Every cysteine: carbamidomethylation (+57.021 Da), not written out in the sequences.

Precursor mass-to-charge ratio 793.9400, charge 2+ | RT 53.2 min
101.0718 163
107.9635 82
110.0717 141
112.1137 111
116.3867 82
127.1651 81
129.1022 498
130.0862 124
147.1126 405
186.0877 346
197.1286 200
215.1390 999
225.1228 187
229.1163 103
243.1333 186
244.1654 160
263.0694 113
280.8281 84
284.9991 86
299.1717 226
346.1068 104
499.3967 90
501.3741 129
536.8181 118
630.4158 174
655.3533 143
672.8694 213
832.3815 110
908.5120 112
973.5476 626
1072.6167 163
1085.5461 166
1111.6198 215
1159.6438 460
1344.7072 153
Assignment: EIGQSVDEVEKLIK
Assignment confidence: 0.90
Monoisotopic mass: 1585.8563 Da
Precursor mass error: +5.8 ppm
Matched intensity: 70%
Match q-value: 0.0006
Organism: Homo sapiens
Measured neutral mass: 1585.865 Da
Residues whose order the peaks leave open: E1-I2, G3-Q4, D7-V9, K11-I13
Interpreted peaks: 147.11 -> y1 | 501.37 -> y4 | 630.42 -> y5 | 973.55 -> y8 | 1072.62 -> y9 | 536.82 -> y9^2 | 1159.64 -> y10 | 672.87 -> y12^2 | 243.13 -> b2 | 129.10 -> y1-18 | 130.09 -> y1-17 | 225.12 -> b2-18 | 215.14 -> a2 | 186.09 -> int. GQ | 229.12 -> int. EV | 299.17 -> int. IGQ | 101.07 -> imm(Q)

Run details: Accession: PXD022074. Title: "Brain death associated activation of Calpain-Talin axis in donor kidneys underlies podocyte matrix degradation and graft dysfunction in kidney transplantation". Species: Homo sapiens. Sample details: run type: fraction series; material: kidney cortex biopsy, pooled; fraction: gel slice 05. The protein sample was treated with trypsin for digestion. Recorded on Q Exactive HF.